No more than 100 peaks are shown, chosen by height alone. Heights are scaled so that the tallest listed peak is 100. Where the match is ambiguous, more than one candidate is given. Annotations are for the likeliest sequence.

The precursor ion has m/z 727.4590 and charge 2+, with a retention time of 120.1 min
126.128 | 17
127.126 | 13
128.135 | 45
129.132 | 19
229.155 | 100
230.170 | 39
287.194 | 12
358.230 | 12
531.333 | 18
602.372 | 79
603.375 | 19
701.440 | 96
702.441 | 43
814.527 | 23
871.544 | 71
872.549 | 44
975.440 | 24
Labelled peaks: 229.16 [y2 +PL] | 531.33 [b3 +[TMT6plex]-STL] | 602.37 [b4 +A] | 701.44 [b5 +V] | 814.53 [b6 +I] | 871.54 [b7 +G] | 230.17 [whole tag] | 126.13 [tag reporter] | 127.13 [tag reporter] | 128.14 [tag reporter] | 129.13 [tag reporter] | 603.38 [b4 isotope] | 702.44 [b5 isotope] | 872.55 [b7 isotope]
Putative peptide: [TMT6plex]-STLAVIGLIQPL - 99%
Mods: a TMT 6/10/11-plex tag on the N-terminus; Calculated mass: 1452.9119 Da; Mass error: -5.8 ppm; Intensity explained: 93%; Cleavages seen: 6 of 11; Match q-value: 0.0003; Cleavage: one end was not made by the enzyme

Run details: Organism of origin: Danio rerio. Sample details: material: liver; time: 21 days exposure. Digestion enzyme: trypsin. The instrument used was Q Exactive.